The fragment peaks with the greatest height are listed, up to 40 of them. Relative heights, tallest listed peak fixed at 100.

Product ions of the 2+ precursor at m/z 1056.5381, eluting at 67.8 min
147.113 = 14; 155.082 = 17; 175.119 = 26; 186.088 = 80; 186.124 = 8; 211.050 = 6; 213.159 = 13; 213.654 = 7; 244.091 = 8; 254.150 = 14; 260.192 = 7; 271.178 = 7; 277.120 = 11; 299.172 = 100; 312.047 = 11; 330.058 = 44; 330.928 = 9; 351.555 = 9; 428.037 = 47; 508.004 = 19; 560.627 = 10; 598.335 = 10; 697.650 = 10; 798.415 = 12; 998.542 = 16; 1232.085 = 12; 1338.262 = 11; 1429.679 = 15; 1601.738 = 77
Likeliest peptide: ANIVIGDNESTSIAEFIYR, probable, 90%
Formula: C93H146N24O32; Mass error: +3.9 ppm; Intensity explained: 55%; Bond coverage: 6 of 18; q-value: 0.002; Neutral mass: 2111.062 Da; Residues the ladder does not order: A1-N2, V4-I5, G6-I13, A14-E15, F16-Y18
Annotated peaks:
147.113 = 14 [unknown]; 155.082 = 17 [unknown]; 175.119 = 26 [y1]; 186.088 = 80 [b2]; 186.124 = 8 [unknown]; 211.050 = 6 [unknown]; 213.159 = 13 [int. IV]; 213.654 = 7 [unknown]; 244.091 = 8 [int. NE]; 254.150 = 14 [unknown]; 260.192 = 7 [unknown]; 271.178 = 7 [a3]; 277.120 = 11 [int. EF]; 299.172 = 100 [b3]; 312.047 = 11 [unknown]; 330.058 = 44 [unknown]; 330.928 = 9 [unknown]; 351.555 = 9 [unknown]; 428.037 = 47 [unknown]; 508.004 = 19 [unknown]; 560.627 = 10 [unknown]; 598.335 = 10 [y4]; 697.650 = 10 [unknown]; 798.415 = 12 [y6]; 998.542 = 16 [unknown]; 1232.085 = 12 [unknown]; 1338.262 = 11 [unknown]; 1429.679 = 15 [unknown]; 1601.738 = 77 [y14]

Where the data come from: Runs appear to be phosphoproteomic analyses (HAMMOC phosphopeptide enrichment) of Klebsiella pneumoniae and a magA-related sample. The sample was digested using trypsin.